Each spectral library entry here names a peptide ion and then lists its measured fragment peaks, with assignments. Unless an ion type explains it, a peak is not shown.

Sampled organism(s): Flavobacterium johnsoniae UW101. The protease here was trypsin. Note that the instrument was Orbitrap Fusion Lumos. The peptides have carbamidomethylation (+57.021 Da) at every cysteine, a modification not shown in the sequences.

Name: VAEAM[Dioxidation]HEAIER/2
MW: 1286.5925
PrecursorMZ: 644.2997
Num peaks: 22
143.117 37 a2
171.112 64 b2
175.118 69 y1
201.086 14 internal-AE
300.154 29 b3
304.160 21 y2
377.694 24 y6++
417.243 12 y3
459.208 27 y7++
488.280 50 y4
494.726 50 y8++
550.243 67 y9-H2O++
559.247 39 y9++
594.767 100 y10++
617.322 47 y5
754.380 82 y6
800.326 12 b7
871.358 12 b8
917.406 63 y7
988.446 92 y8
1117.487 69 y9
1188.527 19 y10
Confidence: 0.90